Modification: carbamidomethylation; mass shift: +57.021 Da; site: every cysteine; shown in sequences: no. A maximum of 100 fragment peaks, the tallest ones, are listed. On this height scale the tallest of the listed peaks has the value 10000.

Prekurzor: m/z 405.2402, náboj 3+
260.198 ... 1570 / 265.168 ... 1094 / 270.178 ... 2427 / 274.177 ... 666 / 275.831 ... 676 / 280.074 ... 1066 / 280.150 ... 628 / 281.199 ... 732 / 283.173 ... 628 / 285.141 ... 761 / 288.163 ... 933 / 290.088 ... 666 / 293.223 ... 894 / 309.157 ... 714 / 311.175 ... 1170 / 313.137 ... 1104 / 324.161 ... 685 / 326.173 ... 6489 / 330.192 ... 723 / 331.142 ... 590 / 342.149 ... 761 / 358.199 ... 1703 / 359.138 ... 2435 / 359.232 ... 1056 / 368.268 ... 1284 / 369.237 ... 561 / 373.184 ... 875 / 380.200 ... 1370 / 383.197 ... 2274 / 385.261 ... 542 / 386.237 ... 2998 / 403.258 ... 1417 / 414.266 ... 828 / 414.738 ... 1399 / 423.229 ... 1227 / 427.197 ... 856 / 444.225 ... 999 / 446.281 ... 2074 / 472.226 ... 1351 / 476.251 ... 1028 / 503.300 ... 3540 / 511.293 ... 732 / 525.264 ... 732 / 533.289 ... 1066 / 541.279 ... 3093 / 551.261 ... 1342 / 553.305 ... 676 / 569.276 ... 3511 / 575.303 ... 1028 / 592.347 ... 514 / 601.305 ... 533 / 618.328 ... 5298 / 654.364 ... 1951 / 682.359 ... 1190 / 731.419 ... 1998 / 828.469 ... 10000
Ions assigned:
| m/z | ion |
|---|---|
| 260.198 | y2 |
| 326.173 | internal PLD |
| 359.138 | internal DGW |
| 383.197 | internal PLDG |
| 386.237 | b4 |
| 414.738 | y7(2+) |
| 446.281 | y3 |
| 503.300 | y4 |
| 569.276 | internal PLDGW |
| 601.305 | y5-17 |
| 618.328 | y5 |
| 682.359 | internal PLDGWL |
| 731.419 | y6 |
| 828.469 | y7 |
Matches:
  SIGKPLDGWLK - 99%
Modified residues: none
Molecular formula: C57H92N14O15
Precursor mass error: +10.0 ppm
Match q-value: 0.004
Observed mass: 1212.699 Da
Cleavage: one end was not made by the enzyme

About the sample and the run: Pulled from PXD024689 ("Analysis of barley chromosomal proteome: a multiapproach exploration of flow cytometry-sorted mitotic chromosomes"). The biological material was derived from Hordeum vulgare. Experimental condition: strain: Morex. Cleavage enzyme: trypsin. These spectra were measured on maXis.